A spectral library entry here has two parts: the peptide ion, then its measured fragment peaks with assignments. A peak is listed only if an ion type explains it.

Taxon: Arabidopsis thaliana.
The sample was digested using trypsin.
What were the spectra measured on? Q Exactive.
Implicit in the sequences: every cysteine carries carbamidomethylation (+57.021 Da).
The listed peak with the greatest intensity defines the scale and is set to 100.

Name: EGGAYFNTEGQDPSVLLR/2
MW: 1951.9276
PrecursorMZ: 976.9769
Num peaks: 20
120.082 15 imm F
136.077 29 imm Y
175.120 17 y1
216.099 4 a3
244.094 7 b3
288.203 7 y2
297.122 16 b4-H2O
315.130 12 b4
401.291 14 y3
460.186 14 b5-H2O
684.445 100 y6
799.473 12 y7
927.530 4 y8
984.556 38 y9
1113.594 22 y10
1214.646 23 y11
1311.653 10 y12-NH3
1328.692 31 y12
1458.728 4 y13-NH3
1475.762 25 y13
Reliability: 0.99

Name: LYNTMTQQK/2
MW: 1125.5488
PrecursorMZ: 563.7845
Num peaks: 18
129.103 39 y1-H2O
130.087 6 y1-NH3
136.076 100 imm Y
147.113 15 y1
249.161 66 a2
258.146 5 y2-NH3
259.141 7 b2-H2O
275.171 6 y2
277.157 19 b2
385.220 6 y3-H2O
386.202 4 y3-NH3
504.279 24 y4
635.317 15 y5
736.367 22 y6
832.412 5 y7-H2O
833.389 13 y7-NH3
850.414 43 y7
1013.478 6 y8
Reliability: 0.99

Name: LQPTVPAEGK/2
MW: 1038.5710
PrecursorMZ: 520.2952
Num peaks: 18
129.103 24 y1-H2O
130.087 10 y1-NH3
147.113 15 y1
204.136 10 y2
225.124 19 b2-NH3
242.151 24 b2
298.140 12 int PAE
315.167 6 y3-H2O
333.179 7 y3
355.164 6 int PAEG
399.725 16 y8++
454.748 5 y9-H2O++
483.261 7 y5-H2O
501.270 100 y5
600.341 14 y6
701.389 11 y7
780.426 4 y8-H2O
798.439 59 y8
Reliability: 0.99

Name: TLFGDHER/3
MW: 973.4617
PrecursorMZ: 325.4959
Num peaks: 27
120.082 100 imm F
175.120 23 y1
176.121 1 y1 isotope
177.103 6 int FG-CO
187.145 78 a2
197.129 6 b2-H2O
205.098 5 int FG
215.140 6 b2
221.115 17 y3++
269.624 2 y4-H2O++
270.119 1 y4-NH3++
278.630 7 y4++
298.134 5 y5-H2O++
304.162 11 y2
307.140 18 y5++
310.116 5 int GDH
371.669 2 y6-H2O++
372.164 2 y6-NH3++
380.674 20 y6++
424.194 2 y3-NH3
439.161 2 int GDHE
441.222 39 y3
556.251 11 y4
595.261 5 y5-H2O
596.248 5 y5-NH3
613.271 52 y5
760.336 7 y6
Reliability: 0.99

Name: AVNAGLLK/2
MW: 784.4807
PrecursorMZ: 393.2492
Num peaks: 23
129.103 12 y1-H2O
130.087 8 y1-NH3
143.119 100 a2
147.114 14 y1
158.093 3 int NA-CO
171.114 21 b2
186.088 22 int NA
214.120 1 int VN
242.151 6 int AGL
242.188 3 y2-H2O
243.110 31 int NAG
260.198 19 y2
285.157 4 b3
328.201 7 a4
339.167 7 b4-NH3
356.195 22 b4
373.281 4 y3
430.305 12 y4
501.342 14 y5
598.357 13 y6-NH3
615.386 56 y6
697.424 1 y7-NH3
714.452 3 y7
Reliability: 0.99